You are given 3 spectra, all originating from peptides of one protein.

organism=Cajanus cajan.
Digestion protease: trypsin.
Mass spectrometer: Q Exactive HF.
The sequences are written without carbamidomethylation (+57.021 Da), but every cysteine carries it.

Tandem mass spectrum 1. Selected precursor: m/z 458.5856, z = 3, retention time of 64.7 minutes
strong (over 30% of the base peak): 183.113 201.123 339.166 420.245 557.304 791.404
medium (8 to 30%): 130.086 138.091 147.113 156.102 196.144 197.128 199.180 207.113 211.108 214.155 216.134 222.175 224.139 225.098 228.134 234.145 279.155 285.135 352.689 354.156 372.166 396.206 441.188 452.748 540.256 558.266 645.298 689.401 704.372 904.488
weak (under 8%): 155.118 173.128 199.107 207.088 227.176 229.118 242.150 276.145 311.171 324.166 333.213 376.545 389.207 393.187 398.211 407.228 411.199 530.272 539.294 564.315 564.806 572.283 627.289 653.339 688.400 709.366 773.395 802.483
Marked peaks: {"147.11": "y1 +K", "234.15": "y2 +S", "333.21": "y3 +V", "420.25": "y4 +S", "557.30": "y5 +H", "279.16": "y5++", "704.37": "y6 +F", "352.69": "y6++", "791.40": "y7 +S", "396.21": "y7++", "904.49": "y8 +I", "452.75": "y8++", "229.12": "b2 +EV", "130.09": "y1-NH3", "216.13": "y2-H2O", "539.29": "y5-H2O", "773.40": "y7-H2O", "564.32": "y10-H2O++", "564.81": "y10-NH3++", "211.11": "b2-H2O", "339.17": "b3-H2O", "201.12": "a2", "199.18": "int. LI-CO", "207.09": "int. HS-H2O", "214.16": "int. QL-CO", "225.10": "int. HS", "227.18": "int. LI", "228.13": "int. VQ", "242.15": "int. QL", "285.14": "int. FH", "324.17": "int. HSV", "354.16": "int. SFH-H2O", "372.17": "int. SFH", "411.20": "int. HSVS"}
Proposed sequence: EVQLISFHSVSK
Reliability: 99%

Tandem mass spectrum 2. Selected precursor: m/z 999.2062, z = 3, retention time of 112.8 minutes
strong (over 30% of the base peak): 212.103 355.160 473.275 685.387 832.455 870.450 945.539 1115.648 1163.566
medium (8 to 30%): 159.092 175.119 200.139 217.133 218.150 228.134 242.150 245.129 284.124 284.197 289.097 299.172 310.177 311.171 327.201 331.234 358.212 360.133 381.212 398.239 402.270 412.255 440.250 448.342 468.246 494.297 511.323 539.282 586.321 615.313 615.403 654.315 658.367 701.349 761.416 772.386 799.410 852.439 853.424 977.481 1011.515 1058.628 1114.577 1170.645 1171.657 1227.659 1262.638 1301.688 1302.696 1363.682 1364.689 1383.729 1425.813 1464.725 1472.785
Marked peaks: {"218.15": "y2 +AK", "331.23": "y3 +I", "402.27": "y4 +A", "685.39": "y7 +PAD", "832.46": "y8 +F", "945.54": "y9 +L", "473.28": "y9++", "1058.63": "y10 +L", "1115.65": "y11 +G", "1425.81": "y14 +PNV", "228.13": "b2 +QV", "327.20": "b3 +V", "398.24": "b4 +A", "511.32": "b5 +L", "799.41": "b7 +CQ", "870.45": "b8 +A", "1114.58": "b10 +PF", "1227.66": "b11 +L", "310.18": "b3-NH3", "381.21": "b4-NH3", "494.30": "b5-NH3", "852.44": "b8-H2O", "853.42": "b8-NH3", "200.14": "a2", "212.10": "int. PN", "217.13": "int. PF-CO", "245.13": "int. PF", "284.12": "int. PAD", "284.20": "int. VAL", "289.10": "int. CQ", "311.17": "int. PNV", "355.16": "int. PADA", "358.21": "int. PFL", "360.13": "int. CQA", "468.25": "int. PADAI", "539.28": "int. PADAIA", "586.32": "int. PFLLD", "701.35": "int. PFLLDD"}
Proposed sequence: QVVALCQAPFLLDDPNVGLLFPADAIAK
Reliability: 99%

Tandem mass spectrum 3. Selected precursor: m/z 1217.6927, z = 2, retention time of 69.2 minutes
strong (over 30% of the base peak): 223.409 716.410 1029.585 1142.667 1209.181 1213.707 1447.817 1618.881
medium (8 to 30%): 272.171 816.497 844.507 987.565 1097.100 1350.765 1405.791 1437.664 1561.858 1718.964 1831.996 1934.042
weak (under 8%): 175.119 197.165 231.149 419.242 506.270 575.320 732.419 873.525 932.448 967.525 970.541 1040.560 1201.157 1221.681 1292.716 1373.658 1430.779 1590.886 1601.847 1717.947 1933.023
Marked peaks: {"175.12": "y1 +R", "272.17": "y2 +P", "419.24": "y3 +F", "506.27": "y4 +S", "716.41": "y6 +PL", "844.51": "y7 +K", "1029.59": "y9 +GQ", "1142.67": "y10 +L", "1213.71": "y11 +A", "1350.77": "y12 +H", "1447.82": "y13 +P", "1561.86": "y14 +N", "1618.88": "y15 +G", "1717.95": "y16 +V", "1832.00": "y17 +N", "1933.02": "y18 +T", "1040.56": "y19++ +F", "1097.10": "y20++ +I", "816.50": "b7", "873.53": "b8 +G", "987.57": "b9 +N", "1221.68": "b11 +PH", "1292.72": "b12 +A", "1405.79": "b13 +L", "1590.89": "b15 +GQ", "1718.96": "b16 +K", "1430.78": "y13-NH3", "1601.85": "y15-NH3", "970.54": "b9-NH3", "1209.18": "p-NH3++", "1934.04": "y18 M+1"}
Proposed sequence: KIIFTNVGNPHALGQKPLSFPR
Reliability: 99%

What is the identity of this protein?
Alanine aminotransferase 2 (KK1_012566, A0A151TGW4).

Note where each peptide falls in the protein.
KIIFTNVGNPHALGQKPLSFPR (39-60), QVVALCQAPFLLDDPNVGLLFPADAIAK (61-88), EVQLISFHSVSK (280-291).

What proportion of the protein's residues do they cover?
The sequence coverage is 62 of 481 residues, equal to 13%.